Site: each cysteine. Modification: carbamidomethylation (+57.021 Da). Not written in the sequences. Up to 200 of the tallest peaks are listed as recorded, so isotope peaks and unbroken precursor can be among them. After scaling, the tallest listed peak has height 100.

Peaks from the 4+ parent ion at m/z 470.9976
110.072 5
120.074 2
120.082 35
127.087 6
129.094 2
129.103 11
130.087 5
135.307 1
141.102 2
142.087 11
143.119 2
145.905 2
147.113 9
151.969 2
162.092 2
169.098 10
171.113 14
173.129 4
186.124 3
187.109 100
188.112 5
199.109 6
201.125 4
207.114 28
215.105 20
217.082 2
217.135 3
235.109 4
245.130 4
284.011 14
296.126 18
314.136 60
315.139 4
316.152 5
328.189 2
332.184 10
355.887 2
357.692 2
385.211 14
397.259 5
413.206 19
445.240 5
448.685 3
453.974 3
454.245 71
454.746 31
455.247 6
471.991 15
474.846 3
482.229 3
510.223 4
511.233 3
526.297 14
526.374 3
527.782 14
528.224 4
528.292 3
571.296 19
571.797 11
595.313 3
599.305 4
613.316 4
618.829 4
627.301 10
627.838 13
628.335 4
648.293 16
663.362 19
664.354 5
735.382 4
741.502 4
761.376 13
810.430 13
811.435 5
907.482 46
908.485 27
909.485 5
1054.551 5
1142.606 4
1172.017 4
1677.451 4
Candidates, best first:
1. N(+0.98)VPTDVLSFPFHEHLK, 0.99
Cleavages seen: 11 of 15
Observed mass: 1879.961 Da
Order not shown by the fragments: N1-V2, P3-T4, D5-V6, H14-L15
Identified fragments: 110.072 = imm H | 120.082 = imm F | 129.103 = y1-H2O | 130.087 = y1-NH3 | 147.113 = y1 | 171.113 = PT-CO internal | 173.129 = LS-CO internal | 187.109 = a2 | 188.112 = a2 M+1 | 199.109 = PT internal | 201.125 = LS internal | 207.114 = SF-CO internal | 215.105 = b2 | 217.082 = TD internal | 217.135 = FP-CO internal | 235.109 = SF internal | 245.130 = FP internal | 296.126 = PTD-H2O internal | 314.136 = PTD internal | 315.139 = PTD internal M+1 | 316.152 = TDV internal | 328.189 = DVL internal | 332.184 = y5++ | 385.211 = a4 | 397.259 = y3 | 413.206 = b4 | 445.240 = y7-H2O++ | 454.245 = y7++ | 454.746 = y7++ M+1 | 455.247 = y7++ M+2 | 510.223 = b5-H2O | 511.233 = PFHE internal | 526.297 = y4 | 527.782 = y8++ | 571.296 = y9++ | 571.797 = y9++ M+1 | 599.305 = a6 | 618.829 = y10-H2O++ | 627.301 = b6 | 627.838 = y10++ | 628.335 = y10++ M+1 | 648.293 = PFHEH internal | 663.362 = y5 | 761.376 = PFHEHL internal | 810.430 = y6 | 811.435 = y6 M+1 | 907.482 = y7 | 908.485 = y7 M+1 | 909.485 = y7 M+2 | 1054.551 = y8

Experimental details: The sample originates from Homo sapiens. The digest was prepared with trypsin. Acquired with HCD fragmentation.